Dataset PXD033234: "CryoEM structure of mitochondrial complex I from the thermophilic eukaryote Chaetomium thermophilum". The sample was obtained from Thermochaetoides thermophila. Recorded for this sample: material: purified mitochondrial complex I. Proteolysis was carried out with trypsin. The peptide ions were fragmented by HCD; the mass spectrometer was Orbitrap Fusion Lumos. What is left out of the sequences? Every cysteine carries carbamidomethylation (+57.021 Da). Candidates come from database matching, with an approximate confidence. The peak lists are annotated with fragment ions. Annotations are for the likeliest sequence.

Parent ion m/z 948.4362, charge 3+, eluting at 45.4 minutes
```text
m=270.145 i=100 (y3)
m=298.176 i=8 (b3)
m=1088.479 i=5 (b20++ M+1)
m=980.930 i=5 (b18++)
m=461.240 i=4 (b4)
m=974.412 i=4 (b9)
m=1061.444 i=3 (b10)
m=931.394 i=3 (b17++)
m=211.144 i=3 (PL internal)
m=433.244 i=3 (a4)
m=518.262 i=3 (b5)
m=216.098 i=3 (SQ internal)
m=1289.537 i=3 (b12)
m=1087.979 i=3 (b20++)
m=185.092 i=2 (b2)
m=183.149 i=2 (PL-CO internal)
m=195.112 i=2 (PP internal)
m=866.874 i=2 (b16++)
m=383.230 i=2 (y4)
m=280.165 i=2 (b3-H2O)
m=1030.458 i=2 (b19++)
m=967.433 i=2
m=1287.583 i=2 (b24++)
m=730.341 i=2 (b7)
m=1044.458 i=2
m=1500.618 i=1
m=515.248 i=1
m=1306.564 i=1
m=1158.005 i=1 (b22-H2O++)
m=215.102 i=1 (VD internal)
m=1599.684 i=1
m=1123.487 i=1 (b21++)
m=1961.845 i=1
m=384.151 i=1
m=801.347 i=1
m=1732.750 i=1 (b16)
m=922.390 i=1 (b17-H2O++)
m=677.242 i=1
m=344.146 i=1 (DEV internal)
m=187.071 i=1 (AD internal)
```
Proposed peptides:
- SPLYGPDEDSPMKEADEVVDASQLPPG	99%
Mods: none
Calculated mass: 2842.2855 Da
Precursor error: +0.5 ppm
Protein: Acetolactate synthase small subunit-like protein (CTHT_0008710, G0S046)
Residues: 299-325
Species: Chaetomium thermophilum
Measured neutral mass: 2842.287 Da